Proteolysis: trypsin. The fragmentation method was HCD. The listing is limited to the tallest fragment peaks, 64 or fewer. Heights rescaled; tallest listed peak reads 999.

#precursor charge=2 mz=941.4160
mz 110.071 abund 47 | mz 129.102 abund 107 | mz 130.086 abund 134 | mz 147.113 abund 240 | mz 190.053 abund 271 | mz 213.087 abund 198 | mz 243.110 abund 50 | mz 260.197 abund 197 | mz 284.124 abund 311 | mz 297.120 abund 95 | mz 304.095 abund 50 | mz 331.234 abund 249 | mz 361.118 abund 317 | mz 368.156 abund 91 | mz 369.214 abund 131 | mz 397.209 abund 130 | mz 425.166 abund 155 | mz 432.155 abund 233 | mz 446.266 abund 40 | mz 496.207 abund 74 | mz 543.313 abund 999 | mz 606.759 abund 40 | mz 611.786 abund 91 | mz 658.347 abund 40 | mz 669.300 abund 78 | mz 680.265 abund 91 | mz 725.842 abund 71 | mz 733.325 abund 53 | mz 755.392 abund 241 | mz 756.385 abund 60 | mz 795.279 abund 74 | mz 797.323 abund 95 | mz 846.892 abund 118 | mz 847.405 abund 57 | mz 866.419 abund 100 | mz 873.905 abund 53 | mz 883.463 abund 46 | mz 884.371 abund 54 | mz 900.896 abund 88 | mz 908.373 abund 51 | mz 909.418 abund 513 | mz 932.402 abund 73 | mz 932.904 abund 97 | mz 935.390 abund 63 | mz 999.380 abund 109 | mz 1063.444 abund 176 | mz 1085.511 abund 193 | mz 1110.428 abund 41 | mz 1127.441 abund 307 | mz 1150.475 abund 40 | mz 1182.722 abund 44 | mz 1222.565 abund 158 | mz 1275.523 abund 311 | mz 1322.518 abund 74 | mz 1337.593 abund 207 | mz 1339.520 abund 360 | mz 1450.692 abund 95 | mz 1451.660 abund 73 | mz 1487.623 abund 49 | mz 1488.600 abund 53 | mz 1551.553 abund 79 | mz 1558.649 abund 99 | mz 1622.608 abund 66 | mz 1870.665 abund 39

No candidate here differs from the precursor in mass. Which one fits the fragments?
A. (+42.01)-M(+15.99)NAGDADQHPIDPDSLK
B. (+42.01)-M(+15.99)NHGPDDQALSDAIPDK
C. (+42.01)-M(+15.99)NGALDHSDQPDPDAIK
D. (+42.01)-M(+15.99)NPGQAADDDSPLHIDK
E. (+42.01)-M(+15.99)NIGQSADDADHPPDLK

Option C.

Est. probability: 0.99
Ion assignments: imm. H = 110.07 | y1-18 = 129.10 | y1-17 = 130.09 | y1 = 147.11 | b1 = 190.05 | int PD = 213.09 | int NGA = 243.11 | y2 = 260.20 | int PDA = 284.12 | b3-64 = 297.12 | b2 = 304.10 | y3 = 331.23 | b3 = 361.12 | b4-64 = 368.16 | int PDAI = 397.21 | int PDPD = 425.17 | b4 = 432.16 | y4 = 446.27 | int PDPDA = 496.21 | y5 = 543.31 | y11^2+ = 611.79 | y6 = 658.35 | y12^2+ = 669.30 | y13^2+ = 725.84 | b7-64 = 733.33 | y7 = 755.39 | b7 = 797.32 | y16^2+ = 846.89 | y8-17 = 866.42 | prec-64^2+ = 909.42 | prec-18^2+ = 932.40 | prec-17^2+ = 932.90 | b9-64 = 935.39 | b9 = 999.38 | b10-64 = 1063.44 | y10 = 1085.51 | b10-17 = 1110.43 | b10 = 1127.44 | y11 = 1222.57 | b12-64 = 1275.52 | y12 = 1337.59 | b12 = 1339.52 | y13 = 1450.69 | b15-64 = 1558.65